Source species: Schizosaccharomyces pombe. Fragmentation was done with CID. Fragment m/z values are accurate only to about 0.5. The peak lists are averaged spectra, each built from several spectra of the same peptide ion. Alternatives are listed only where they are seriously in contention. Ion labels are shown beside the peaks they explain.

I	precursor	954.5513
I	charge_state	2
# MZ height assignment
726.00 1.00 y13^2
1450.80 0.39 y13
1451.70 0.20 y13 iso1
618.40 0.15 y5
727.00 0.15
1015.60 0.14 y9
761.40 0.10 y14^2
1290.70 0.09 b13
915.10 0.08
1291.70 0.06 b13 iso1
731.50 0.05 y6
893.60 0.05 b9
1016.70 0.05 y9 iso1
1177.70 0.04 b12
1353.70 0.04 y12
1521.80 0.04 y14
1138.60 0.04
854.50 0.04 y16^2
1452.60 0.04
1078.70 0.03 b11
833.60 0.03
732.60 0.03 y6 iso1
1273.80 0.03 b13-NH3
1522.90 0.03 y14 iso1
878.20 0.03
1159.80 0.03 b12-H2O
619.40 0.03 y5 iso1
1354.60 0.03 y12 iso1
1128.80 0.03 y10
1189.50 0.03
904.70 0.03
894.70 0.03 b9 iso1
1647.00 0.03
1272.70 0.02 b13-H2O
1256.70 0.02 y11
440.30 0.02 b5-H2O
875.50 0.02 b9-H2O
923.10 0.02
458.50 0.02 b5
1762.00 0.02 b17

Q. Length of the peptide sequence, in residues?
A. Residues: 18.

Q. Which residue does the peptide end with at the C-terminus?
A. K (lysine).

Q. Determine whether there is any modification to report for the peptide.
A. None.

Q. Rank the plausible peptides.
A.
1. VTSVAPPQIGQVLPQFVK	0.99

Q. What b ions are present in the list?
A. b5, b9, b11, b12, b13 and b17.

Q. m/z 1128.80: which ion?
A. mz=1128.80; ion=y10; description=the last 10 residues (IGQVLPQFVK), charge 1+

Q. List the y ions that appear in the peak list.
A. y5, y6, y9, y10, y11, y12, y13, y14 and y16.